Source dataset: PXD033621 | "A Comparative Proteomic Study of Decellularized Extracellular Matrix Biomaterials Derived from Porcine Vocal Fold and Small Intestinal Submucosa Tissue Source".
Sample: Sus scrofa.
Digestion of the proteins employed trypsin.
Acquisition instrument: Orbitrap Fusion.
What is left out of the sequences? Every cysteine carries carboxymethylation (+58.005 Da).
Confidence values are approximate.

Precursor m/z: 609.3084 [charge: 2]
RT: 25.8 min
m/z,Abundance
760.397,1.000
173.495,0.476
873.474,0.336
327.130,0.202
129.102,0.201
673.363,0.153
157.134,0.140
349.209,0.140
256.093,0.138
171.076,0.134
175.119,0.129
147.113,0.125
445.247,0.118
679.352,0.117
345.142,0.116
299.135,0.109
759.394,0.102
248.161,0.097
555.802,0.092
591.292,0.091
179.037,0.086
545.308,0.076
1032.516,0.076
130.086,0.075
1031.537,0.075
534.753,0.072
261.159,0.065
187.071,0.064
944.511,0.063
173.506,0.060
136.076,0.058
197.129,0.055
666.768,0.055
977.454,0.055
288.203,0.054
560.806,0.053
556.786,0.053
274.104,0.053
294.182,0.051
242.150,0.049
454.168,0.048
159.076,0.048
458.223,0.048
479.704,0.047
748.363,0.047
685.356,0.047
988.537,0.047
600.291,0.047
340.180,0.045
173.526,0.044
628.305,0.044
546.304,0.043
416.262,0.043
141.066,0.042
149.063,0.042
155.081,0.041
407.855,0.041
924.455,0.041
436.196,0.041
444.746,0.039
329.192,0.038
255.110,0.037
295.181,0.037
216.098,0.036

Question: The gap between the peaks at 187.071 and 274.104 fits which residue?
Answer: Delta = 87.033; match: serine (S) (residue mass 87.032).

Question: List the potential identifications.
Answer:
1. ADSAISQEQLR, probability 99%

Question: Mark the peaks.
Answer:
159.076: a2
175.119: y1
187.071: b2
216.098: internal SQ
242.150: internal QL
256.093: b3-H2O
274.104: b3
288.203: y2
327.130: b4-H2O
345.142: b4
416.262: y3
458.223: b5
545.308: y4
673.363: y5
760.397: y6
873.474: y7
944.511: y8
1031.537: y9

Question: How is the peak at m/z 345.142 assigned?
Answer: The peak at m/z 345.142 comes from b4, that is, the first 4 residues (ADSA), charge 1+.

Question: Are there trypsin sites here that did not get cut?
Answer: None.

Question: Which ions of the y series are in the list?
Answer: y1, y2, y3, y4, y5, y6, y7, y8 and y9.

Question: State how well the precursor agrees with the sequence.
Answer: Taking 609.3097 as the calculated m/z, the error equals -2.1 ppm.